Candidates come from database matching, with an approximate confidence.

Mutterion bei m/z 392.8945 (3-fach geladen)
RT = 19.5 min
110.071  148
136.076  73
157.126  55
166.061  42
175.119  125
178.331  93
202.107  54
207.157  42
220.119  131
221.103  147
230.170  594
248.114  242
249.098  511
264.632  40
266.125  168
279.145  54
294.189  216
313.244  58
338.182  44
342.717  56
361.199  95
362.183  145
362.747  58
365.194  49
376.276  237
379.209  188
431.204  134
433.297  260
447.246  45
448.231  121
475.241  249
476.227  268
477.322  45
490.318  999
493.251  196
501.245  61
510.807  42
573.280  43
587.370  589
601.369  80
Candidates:
1. QHLNPPGGK[+229.1629] 99%
PTMs: a TMT 6/10/11-plex tag on K9
Chemical formula: C49[13C]4H86N15[15N]O14
Error: +0.2 ppm
Share of listed intensity explained: 77%
Backbone bonds with an ion: 7 of 8
Protein's organism: Homo sapiens
Measured neutral mass: 1175.662 Da
Peak labels:
- imm. H, 110.07
- tag ion, 230.17
- b2-H2O, 248.11
- b2-NH3, 249.10
- b2, 266.13
- y4 2+, 294.19
- y5 2+, 342.72
- b3-H2O, 361.20
- b3-NH3, 362.18
- int HLN, 365.19
- y1, 376.28
- b3, 379.21
- y2, 433.30
- b4-H2O, 475.24
- b4-NH3, 476.23
- y3, 490.32
- b4, 493.25
- b5-NH3, 573.28
- y4, 587.37

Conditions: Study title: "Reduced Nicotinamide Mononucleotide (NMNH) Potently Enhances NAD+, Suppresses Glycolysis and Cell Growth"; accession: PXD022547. Biological source: Homo sapiens. The sample: material: cultured cells. Cleavage enzyme: trypsin. Acquisition details: instrument Orbitrap Fusion Lumos, fragmentation HCD.